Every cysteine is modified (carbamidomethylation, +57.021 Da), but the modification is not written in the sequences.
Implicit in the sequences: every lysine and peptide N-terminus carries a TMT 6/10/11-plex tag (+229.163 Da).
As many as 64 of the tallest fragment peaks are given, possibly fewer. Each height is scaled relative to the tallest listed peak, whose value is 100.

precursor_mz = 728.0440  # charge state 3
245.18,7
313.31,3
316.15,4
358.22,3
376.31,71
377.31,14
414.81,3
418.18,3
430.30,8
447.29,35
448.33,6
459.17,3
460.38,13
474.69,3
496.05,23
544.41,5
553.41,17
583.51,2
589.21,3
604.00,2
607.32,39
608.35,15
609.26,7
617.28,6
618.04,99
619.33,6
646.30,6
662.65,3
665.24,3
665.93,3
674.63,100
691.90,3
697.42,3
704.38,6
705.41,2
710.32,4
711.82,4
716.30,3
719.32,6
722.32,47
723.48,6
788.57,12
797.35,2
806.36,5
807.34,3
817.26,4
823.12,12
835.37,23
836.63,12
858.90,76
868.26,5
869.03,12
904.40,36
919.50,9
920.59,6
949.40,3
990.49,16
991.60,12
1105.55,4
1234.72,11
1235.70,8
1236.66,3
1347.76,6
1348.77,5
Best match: TVSECLADELIN(+0.98)CAK
Est. probability: 0.99
Modifications: deamidation on N12; Formula: C86[13C]8H158N20[15N]2O32S2; Monoisotopic mass: 2181.1063 Da; Error: +1.8 ppm; Protein match: 40S ribosomal protein S5-2 (PAPYR_2054, A0ABQ8UT22); Residues: 157-171; Measured neutral mass: 2181.110 Da
What each peak is: 358.22 (y1-18) | 376.31 (y1) | 377.31 (y1 isotope) | 418.18 (y5(2+)) | 430.30 (b2) | 447.29 (y2) | 448.33 (y2 isotope) | 460.38 (b6(2+)) | 496.05 (b7(2+)) | 553.41 (b8(2+)) | 607.32 (y3) | 608.35 (y3 isotope) | 618.04 (b9(2+)) | 646.30 (b4) | 674.63 (b10(2+)) | 704.38 (y4-18) | 722.32 (y4) | 723.48 (y4 isotope) | 788.57 (b12(2+)) | 806.36 (b5) | 807.34 (b5 isotope) | 835.37 (y5) | 904.40 (b14(2+)) | 919.50 (b6) | 920.59 (b6 isotope) | 990.49 (b7) | 991.60 (b7 isotope) | 1105.55 (b8) | 1234.72 (b9) | 1235.70 (b9 isotope) | 1347.76 (b10) | 1348.77 (b10 isotope)

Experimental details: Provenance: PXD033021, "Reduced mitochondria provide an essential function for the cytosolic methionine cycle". The biological source of the sample is Paratrimastix pyriformis. Sample details: material: cells; tmt channels: differential centrifugation subcellular fractions (LOPIT). Peptides were produced with trypsin as the protease. The instrument was Orbitrap Fusion, and the fragmentation method was CID. MS2 resolution: low (0.5 m/z tolerance).